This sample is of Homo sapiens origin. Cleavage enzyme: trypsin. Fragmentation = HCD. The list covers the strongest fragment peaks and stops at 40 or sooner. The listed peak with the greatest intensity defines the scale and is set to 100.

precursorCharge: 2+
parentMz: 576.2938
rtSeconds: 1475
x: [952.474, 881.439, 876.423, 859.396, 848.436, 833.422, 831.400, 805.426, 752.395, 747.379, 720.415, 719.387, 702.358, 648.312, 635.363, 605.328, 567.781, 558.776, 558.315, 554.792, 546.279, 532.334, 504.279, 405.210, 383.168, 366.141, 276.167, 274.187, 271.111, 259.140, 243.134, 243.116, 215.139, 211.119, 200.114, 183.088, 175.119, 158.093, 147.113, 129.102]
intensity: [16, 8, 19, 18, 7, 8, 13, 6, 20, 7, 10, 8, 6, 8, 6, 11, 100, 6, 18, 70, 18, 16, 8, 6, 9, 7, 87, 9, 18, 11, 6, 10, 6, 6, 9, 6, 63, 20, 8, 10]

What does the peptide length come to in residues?
9 amino acid residues.

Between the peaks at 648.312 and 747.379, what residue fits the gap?
The match is valine (V): gap 99.067, residue mass 99.068.

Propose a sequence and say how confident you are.
(+43.01)-RAEFTVETR
Estimated probability: 99%

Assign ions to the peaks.
- y1, 175.119
- y2, 276.167
- y3, 405.210
- y4, 504.279
- y5, 605.328
- y6, 752.395
- y7, 881.439
- y8, 952.474
- b1, 200.114
- b5, 648.312
- b6, 747.379
- b7, 876.423
- y1-NH3, 158.093
- y2-NH3, 259.140
- b3-NH3, 383.168
- b7-NH3, 859.396
- a6, 719.387
- prec-NH3++, 567.781

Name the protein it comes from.
Filamin-A (FLNA, P21333), residues 301 to 309.

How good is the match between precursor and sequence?
The error is 0.0 ppm, given a calculated m/z of 576.2938.

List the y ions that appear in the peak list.
y1, y2, y3, y4, y5, y6, y7 and y8.